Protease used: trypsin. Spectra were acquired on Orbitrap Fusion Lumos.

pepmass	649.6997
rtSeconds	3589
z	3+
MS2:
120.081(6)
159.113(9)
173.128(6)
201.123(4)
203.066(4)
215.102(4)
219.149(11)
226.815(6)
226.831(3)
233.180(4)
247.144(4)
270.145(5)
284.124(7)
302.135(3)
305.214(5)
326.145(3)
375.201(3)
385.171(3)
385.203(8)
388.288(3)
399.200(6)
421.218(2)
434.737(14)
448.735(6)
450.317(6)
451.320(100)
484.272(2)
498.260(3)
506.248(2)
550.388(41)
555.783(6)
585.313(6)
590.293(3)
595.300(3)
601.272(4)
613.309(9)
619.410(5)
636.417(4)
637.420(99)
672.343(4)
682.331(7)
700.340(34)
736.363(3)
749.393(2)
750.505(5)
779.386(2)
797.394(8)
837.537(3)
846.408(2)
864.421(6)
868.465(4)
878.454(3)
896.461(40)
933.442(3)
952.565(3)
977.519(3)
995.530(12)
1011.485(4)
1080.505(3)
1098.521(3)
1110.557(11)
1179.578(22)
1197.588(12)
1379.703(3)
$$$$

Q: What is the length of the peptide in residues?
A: Residues: 15.

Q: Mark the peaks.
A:
120.081 → F immonium
173.128 → internal SI-28
201.123 → internal SI
203.066 → internal DS
215.102 → internal VD
219.149 → a2
247.144 → b2
284.124 → internal VDS-18
302.135 → internal VDS
305.214 → cleaved tag
326.145 → internal THS
375.201 → b3
399.200 → b7^2+
421.218 → internal HSPV
448.735 → b8^2+
451.320 → y1
550.388 → y2
555.783 → b10^2+
585.313 → a5
590.293 → b11-18^2+
595.300 → b5-18
613.309 → b5
619.410 → y3-18
637.420 → y3
672.343 → a6
682.331 → b6-18
700.340 → b6
750.505 → y4
779.386 → b7-18
797.394 → b7
837.537 → y5
868.465 → a8
878.454 → b8-18
896.461 → b8
952.565 → y6
977.519 → b9-18
995.530 → b9
1110.557 → b10
1179.578 → b11-18
1197.588 → b11
1379.703 → b13-18

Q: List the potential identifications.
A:
1) VFQTHSPVVDSISVK(+304.21) [0.99]

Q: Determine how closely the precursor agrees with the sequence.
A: The theoretical value, m/z 649.7005, yields a relative error of -1.3 ppm.